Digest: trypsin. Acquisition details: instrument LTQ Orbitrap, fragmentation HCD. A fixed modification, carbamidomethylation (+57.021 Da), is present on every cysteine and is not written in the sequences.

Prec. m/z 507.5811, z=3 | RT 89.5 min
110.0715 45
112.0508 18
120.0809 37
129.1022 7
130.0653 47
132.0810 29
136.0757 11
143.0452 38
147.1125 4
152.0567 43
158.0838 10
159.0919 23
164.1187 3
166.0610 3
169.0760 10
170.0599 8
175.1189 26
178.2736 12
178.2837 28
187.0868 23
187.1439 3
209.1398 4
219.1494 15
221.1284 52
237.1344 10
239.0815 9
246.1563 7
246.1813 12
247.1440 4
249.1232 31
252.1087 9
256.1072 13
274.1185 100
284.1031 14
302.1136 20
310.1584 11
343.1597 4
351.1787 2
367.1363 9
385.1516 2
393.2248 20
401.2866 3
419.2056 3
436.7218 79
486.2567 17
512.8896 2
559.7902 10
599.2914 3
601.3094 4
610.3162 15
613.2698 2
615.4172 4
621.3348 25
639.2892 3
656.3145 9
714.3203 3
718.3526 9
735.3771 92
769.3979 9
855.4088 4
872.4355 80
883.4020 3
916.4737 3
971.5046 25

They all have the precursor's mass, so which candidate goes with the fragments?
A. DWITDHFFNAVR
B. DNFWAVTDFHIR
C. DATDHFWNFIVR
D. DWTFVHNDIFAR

D: DWTFVHNDIFAR. Ion types: b and y; matched: 3 for A, 1 for B, 2 for C and 12 for D.

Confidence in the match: 0.98
Peaks accounted for:
ion	m/z
a2	274.1185
y6	735.3771
y7	872.4355
y7²⁺	436.7218
int(TF-CO)	221.1284
imm. H	110.0715
imm. F	120.0809
int(TF)	249.1232
y1	175.1189
y5	621.3348
y8	971.5046
imm. W	159.0919
b2	302.1136
y3	393.2248
y8²⁺	486.2567
y10²⁺	610.3162
int(FV-CO)	219.1494
b2-H2O	284.1031
y9²⁺	559.7902
int(VH)	237.1344
int(HN)	252.1087
y6-NH3	718.3526
int(HND)	367.1363
y2	246.1563
y10-H2O²⁺	601.3094
int(VH-CO)	209.1398
y7-NH3	855.4088
int(NDI)	343.1597
int(FV)	247.1440
b3-H2O	385.1516
int(VHN)	351.1787